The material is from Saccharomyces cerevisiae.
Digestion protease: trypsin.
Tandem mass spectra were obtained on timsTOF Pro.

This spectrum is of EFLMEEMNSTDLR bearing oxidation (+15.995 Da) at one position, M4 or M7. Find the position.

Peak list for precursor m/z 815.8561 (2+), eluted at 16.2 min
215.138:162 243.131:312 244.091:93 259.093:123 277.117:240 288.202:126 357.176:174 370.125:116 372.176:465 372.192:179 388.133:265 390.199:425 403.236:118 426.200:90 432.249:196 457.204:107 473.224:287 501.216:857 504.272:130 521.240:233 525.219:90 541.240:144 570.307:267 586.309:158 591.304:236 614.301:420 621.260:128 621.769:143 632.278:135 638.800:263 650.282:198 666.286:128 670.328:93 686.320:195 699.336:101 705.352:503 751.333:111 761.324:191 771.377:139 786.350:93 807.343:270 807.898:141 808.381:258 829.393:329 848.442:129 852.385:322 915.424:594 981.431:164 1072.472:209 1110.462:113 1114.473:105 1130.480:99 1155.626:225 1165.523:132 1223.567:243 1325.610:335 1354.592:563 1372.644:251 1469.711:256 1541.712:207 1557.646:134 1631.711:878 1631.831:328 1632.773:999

Placement on M7 fits b4 at 521.240, b5 at 650.282 and y7 at 852.385; placement on M4 does not. EFLMEEM[Oxidation]NSTDLR, modified at M7.

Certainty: firm, 99%
Peak labels: 277.117 b2, 288.202 y2, 372.192 b3-H2O, 390.199 b3, 403.236 y3, 504.272 y4, 521.240 b4, 591.304 y5, 621.260 y10^2, 632.278 b5-H2O, 650.282 b5, 705.352 y6, 751.333 y12^2, 761.324 b6-H2O, 807.343 prec-NH3^2, 852.385 y7, 981.431 y8, 1110.462 y9, 1354.592 y11